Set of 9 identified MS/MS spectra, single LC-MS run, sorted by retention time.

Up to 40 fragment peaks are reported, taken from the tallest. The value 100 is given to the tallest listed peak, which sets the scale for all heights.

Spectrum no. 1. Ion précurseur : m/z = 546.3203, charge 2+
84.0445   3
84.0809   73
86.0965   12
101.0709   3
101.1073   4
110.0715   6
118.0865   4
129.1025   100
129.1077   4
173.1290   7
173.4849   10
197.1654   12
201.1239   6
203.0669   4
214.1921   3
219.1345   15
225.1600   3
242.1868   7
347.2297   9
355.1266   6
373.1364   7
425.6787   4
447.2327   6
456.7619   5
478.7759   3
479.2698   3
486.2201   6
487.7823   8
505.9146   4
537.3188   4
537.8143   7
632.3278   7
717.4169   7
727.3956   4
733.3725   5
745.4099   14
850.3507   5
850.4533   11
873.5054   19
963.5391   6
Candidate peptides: {"KISDSTLKTV": "99%"}
Elemental formula: C47H86N12O17; Error: +2.4 ppm
Marked peaks: imm. K-NH3 at 84.0809 | b8 at 873.5054 | y2 at 219.1345 | b7 at 745.4099 | imm. L/I at 86.0965 | y8 at 850.4533 | y3 at 347.2297 | b9^2 at 487.7823 | b6 at 632.3278 | b2 at 242.1868 | a7 at 717.4169 | y2-H2O at 201.1239 | y9 at 963.5391 | a1 at 101.1073 | b7-H2O at 727.3956 | y1 at 118.0865 | parent-H2O^2 at 537.3188 | b9-H2O^2 at 478.7759 | b9-NH3^2 at 479.2698 | a2 at 214.1921 | b2-NH3 at 225.1600

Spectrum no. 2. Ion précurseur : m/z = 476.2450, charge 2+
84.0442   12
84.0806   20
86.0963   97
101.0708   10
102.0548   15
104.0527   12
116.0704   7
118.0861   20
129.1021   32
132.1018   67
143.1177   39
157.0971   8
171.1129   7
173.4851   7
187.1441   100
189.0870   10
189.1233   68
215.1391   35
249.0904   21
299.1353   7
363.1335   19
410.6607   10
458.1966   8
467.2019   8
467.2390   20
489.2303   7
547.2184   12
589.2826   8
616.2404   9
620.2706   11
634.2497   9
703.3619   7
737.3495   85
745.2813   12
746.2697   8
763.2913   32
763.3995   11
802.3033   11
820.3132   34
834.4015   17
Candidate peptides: {"TLSDKSAMV": "90%"}
Elemental formula: C39H70N10O15S; Error: +1.2 ppm
Marked peaks: a2 at 187.1441 | imm. L/I at 86.0963 | y7 at 737.3495 | b2 at 215.1391 | y1 at 118.0861 | parent-H2O^2 at 467.2390 | imm. K-NH3 at 84.0806 | b8 at 834.4015 | imm. M at 104.0527 | b7 at 703.3619
Probable second peptide in the scan: TM(+15.99)NPSSEGL (2+), giving y1 at 132.1018 | y2 at 189.1233 | b2 at 249.0904 | b3 at 363.1335 | b5 at 547.2184 | y6 at 589.2826 | b6 at 634.2497 | b7 at 763.2913 | b8 at 820.3132

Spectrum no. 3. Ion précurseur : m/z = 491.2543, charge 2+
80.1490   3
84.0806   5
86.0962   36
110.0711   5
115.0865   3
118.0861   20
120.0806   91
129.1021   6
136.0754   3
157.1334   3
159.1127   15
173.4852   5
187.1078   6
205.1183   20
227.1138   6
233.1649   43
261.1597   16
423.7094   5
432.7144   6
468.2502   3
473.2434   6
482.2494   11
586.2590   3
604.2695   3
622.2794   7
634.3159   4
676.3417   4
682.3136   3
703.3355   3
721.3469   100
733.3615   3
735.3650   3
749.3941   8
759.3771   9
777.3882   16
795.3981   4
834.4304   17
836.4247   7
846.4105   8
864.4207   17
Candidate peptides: {"FLSRDGTSV": "99%"}
Elemental formula: C42H68N12O15; Error: +1.4 ppm
Marked peaks: y7 at 721.3469 | imm. F at 120.0806 | a2 at 233.1649 | imm. L/I at 86.0962 | y1 at 118.0861 | y2 at 205.1183 | y8 at 834.4304 | b8 at 864.4207 | b2 at 261.1597 | b7 at 777.3882 | parent-H2O^2 at 482.2494 | b7-H2O at 759.3771 | a7 at 749.3941 | b8-H2O at 846.4105 | a8 at 836.4247 | y2-H2O at 187.1078 | b8^2 at 432.7144 | b8-H2O^2 at 423.7094 | b6 at 676.3417 | y6 at 634.3159 | y7-H2O at 703.3355

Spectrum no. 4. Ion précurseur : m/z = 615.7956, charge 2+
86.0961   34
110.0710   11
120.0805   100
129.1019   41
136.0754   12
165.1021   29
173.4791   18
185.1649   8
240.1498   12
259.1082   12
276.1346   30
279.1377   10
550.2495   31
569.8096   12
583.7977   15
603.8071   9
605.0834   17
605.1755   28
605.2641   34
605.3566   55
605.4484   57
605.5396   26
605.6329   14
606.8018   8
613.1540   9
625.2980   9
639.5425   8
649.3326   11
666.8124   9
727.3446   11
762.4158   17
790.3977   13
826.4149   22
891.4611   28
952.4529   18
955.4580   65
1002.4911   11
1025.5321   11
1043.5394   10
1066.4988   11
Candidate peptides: {"FQEVREYM(+15.99)L": "99%"}
Elemental formula: C55H83N13O17S; Error: +1.3 ppm
Marked peaks: imm. F at 120.0805 | y7 at 955.4580 | imm. L/I at 86.0961 | b8^2 at 550.2495 | b2 at 276.1346 | y7-CH4SO at 891.4611 | y6 at 826.4149 | b7 at 952.4529 | y6-CH4SO at 762.4158 | parent-CH4SO^2 at 583.7977 | imm. Y at 136.0754 | b2-NH3 at 259.1082 | y5 at 727.3446 | y8-NH3 at 1066.4988 | y2 at 279.1377

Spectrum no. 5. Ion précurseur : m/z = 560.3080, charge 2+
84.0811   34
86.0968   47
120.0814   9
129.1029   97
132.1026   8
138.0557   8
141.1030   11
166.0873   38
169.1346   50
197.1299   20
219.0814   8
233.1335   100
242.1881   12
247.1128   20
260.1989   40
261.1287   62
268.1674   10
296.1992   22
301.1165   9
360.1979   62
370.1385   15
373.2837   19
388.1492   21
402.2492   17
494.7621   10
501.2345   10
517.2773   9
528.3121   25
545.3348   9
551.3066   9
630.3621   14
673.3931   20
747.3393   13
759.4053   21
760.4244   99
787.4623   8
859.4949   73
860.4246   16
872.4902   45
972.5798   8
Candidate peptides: {"M(+15.99)LVSGAGDIKL": "99%"}
Elemental formula: C48H86N12O16S; Error: +0.8 ppm
Marked peaks: a2 at 233.1335 | y8 at 760.4244 | y9 at 859.4949 | b3 at 360.1979 | b2 at 261.1287 | imm. L/I at 86.0968 | y2 at 260.1989 | imm. K-NH3 at 84.0811 | y5-NH3 at 528.3121 | b3-CH4SO at 296.1992 | b2-CH4SO at 197.1299 | y7 at 673.3931 | y3 at 373.2837 | b9 at 860.4246 | b8 at 747.3393 | y2-H2O at 242.1881 | b10^2 at 494.7621 | y5 at 545.3348 | parent-H2O^2 at 551.3066 | GAGD internal at 301.1165 | y10 at 972.5798 | y1 at 132.1026

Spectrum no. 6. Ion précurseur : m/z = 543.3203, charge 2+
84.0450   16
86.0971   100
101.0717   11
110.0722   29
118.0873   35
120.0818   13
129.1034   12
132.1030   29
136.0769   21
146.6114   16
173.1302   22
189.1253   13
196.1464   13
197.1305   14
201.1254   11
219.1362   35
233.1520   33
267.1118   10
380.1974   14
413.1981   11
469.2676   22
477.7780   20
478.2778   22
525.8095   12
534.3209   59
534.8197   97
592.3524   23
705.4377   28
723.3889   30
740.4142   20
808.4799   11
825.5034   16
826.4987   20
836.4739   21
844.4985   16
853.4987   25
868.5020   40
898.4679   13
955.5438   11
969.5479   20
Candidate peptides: {"QLLRDNLTL": "99%"}
Elemental formula: C47H84N14O15; Error: +1.8 ppm
Marked peaks: imm. L/I at 86.0971 | parent-H2O^2 at 534.3209 | y2 at 233.1520 | b6-NH3 at 723.3889 | y1 at 132.1030 | b7 at 853.4987 | b8-NH3^2 at 469.2676 | b8^2 iso1 at 478.2778 | b7-NH3 at 836.4739 | b6 at 740.4142 | b8^2 at 477.7780 | y7 at 844.4985 | imm. Q-NH3 at 84.0450 | a7 at 825.5034 | a1 at 101.0717

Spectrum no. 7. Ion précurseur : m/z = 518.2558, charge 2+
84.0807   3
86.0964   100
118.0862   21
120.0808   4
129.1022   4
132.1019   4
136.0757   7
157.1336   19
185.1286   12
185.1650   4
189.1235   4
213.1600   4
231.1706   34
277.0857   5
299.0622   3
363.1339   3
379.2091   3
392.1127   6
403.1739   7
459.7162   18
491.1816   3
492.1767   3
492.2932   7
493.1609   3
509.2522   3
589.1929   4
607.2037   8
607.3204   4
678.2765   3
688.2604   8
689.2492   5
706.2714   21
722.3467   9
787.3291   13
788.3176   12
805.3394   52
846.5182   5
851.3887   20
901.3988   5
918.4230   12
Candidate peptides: {"NTM(+15.99)EDVVLV": "99%"}
Elemental formula: C43H74N10O17S; Error: +1.6 ppm
Marked peaks: imm. L/I at 86.0964 | b7 at 805.3394 | y2 at 231.1706 | y1 at 118.0862 | b6 at 706.2714 | b7-H2O at 787.3291 | b7-NH3 at 788.3176 | b8 at 918.4230 | b5 at 607.2037 | b6-H2O at 688.2604 | M(+15.99)ED internal at 392.1127 | b8-NH3 at 901.3988 | M(+15.99)E internal at 277.0857 | b6-NH3 at 689.2492 | b5-H2O at 589.1929 | y2-H2O at 213.1600 | b3 at 363.1339 | b4 at 492.1767 | a6 at 678.2765 | TM(+15.99)ED internal at 493.1609 | parent-H2O^2 at 509.2522 | M(+15.99)EDV internal at 491.1816
Probable second peptide in the scan: ALEDDGFRL (2+), giving y1 at 132.1019 | b2 at 185.1286 | y4 at 492.2932 | y5 at 607.3204 | y6 at 722.3467 | y7 at 851.3887

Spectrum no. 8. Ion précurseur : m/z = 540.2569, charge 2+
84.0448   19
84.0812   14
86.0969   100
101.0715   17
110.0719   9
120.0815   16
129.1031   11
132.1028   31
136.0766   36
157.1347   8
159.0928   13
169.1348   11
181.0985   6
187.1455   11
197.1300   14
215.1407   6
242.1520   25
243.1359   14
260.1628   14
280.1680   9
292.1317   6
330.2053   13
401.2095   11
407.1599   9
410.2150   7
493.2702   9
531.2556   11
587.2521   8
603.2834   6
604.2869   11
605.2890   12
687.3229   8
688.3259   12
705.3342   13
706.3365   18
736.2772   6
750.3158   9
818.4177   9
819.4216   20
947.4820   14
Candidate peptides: {"AAWEEYPTL": "90%"}
Elemental formula: C51H70N10O16; Error: +2.0 ppm
Marked peaks: imm. L/I at 86.0969 | imm. Y at 136.0766 | y1 at 132.1028 | imm. E-H2O at 84.0448 | imm. W at 159.0928 | y3 at 330.2053 | parent-H2O^2 at 531.2556 | b6 at 750.3158 | y4 at 493.2702 | b5 at 587.2521 | y2-H2O at 215.1407

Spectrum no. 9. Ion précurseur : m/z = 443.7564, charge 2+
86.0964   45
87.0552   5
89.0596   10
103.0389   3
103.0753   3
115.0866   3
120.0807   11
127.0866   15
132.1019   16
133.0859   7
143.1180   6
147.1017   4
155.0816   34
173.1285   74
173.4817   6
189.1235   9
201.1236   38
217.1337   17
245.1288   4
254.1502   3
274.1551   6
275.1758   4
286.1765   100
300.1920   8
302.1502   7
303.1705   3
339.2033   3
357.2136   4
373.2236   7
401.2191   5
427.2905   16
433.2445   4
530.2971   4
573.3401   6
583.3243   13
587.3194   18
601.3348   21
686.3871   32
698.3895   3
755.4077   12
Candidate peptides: {"SLVGPFPGL": "99%"}
Elemental formula: C43H67N9O11; Error: +2.5 ppm
Marked peaks: y3 at 286.1765 | a2 at 173.1285 | imm. L/I at 86.0964 | b2 at 201.1236 | GP internal at 155.0816 | y7 at 686.3871 | b6 at 601.3348 | y6 at 587.3194 | PF-CO internal at 217.1337 | y1 at 132.1019 | GP-CO internal at 127.0866 | b6-H2O at 583.3243 | b8 at 755.4077 | imm. F at 120.0807 | y2 at 189.1235 | b3 at 300.1920 | GPF internal at 302.1502 | a6 at 573.3401 | VGPF internal at 401.2191 | y5 at 530.2971 | PF internal at 245.1288 | y4 at 433.2445 | b4 at 357.2136 | b4-H2O at 339.2033 | VGP internal at 254.1502 | b7 at 698.3895

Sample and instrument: The biological material was derived from Homo sapiens. Recorded for this sample: run type: fraction series; strain: SK-N-MC expressing HLA-A*02:01; material: cells; health: Ewing sarcoma; treatment: interferon gamma; dose: 100 IU/mL; time: 24 h; extract: HLA class I peptides (bb7.2 immunoprecipitation); fraction: 3. Measurement was carried out with no protease digestion. These are HCD spectra acquired on Orbitrap Fusion.